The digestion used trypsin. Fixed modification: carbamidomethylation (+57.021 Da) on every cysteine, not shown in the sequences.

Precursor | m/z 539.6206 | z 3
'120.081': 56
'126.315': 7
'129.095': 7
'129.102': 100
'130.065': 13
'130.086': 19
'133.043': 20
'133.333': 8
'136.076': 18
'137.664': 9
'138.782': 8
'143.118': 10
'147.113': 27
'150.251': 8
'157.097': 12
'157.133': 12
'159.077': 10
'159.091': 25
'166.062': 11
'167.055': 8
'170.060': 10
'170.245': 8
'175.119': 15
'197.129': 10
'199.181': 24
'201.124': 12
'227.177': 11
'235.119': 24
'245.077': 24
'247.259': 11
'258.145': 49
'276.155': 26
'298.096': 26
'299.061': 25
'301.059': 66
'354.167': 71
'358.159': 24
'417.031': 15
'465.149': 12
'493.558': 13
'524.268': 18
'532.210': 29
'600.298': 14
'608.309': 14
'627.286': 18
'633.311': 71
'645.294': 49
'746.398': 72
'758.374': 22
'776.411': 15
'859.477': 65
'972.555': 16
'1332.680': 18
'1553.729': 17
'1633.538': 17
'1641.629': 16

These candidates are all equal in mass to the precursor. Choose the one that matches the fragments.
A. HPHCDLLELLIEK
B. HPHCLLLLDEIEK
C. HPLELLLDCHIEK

HPHCLLLLDEIEK, choice B. The number of matched b and y ions is 4 for A, 10 for B and 3 for C.

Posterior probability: 99%
Marked peaks: 147.113 is y1, 276.155 is y2, 633.311 is y5, 746.398 is y6, 859.477 is y7, 972.555 is y8, 235.119 is b2, 532.210 is b4, 645.294 is b5, 758.374 is b6, 129.102 is y1-H2O, 130.086 is y1-NH3, 258.145 is y2-H2O, 354.167 is b3-H2O, 627.286 is b5-H2O, 199.181 is internal-LL-CO, 227.177 is internal-LL, 245.077 is internal-DE, 298.096 is internal-HC, 358.159 is internal-LDE, 524.268 is internal-HCLL, 133.043 is Imm-C(cam)